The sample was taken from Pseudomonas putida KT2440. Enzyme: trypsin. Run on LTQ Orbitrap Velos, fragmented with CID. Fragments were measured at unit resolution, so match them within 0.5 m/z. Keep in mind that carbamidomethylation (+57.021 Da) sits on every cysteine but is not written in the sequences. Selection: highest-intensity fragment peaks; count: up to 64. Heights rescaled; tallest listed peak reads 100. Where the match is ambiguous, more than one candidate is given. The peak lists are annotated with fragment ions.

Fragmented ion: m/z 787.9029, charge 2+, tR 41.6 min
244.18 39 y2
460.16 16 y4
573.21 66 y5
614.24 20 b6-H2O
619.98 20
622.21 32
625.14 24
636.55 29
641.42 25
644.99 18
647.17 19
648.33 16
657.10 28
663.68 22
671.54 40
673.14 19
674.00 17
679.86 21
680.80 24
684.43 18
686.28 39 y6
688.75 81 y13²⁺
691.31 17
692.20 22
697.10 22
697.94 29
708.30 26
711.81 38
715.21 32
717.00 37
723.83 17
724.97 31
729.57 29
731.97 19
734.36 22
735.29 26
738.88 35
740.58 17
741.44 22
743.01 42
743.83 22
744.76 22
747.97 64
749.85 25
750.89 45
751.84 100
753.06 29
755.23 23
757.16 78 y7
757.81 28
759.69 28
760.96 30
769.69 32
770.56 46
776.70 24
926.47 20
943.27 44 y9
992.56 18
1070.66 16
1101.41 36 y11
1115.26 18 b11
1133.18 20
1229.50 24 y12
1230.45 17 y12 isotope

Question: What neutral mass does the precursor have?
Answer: 1573.791 Da, where the mass equals 2 times (m/z − 1.00728).

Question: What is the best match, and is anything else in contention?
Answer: VVM[Oxidation]QGTGEALLTDPK - 0.99

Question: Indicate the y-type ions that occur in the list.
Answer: y2, y4, y5, y6, y7, y9, y11, y12 and y13.

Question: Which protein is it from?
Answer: High-affinity branched-chain amino acid transport ATP-binding protein (livF-I, Q88NR8), residues 211 to 225.

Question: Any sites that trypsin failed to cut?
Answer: None were missed.

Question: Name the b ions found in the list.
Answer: b11.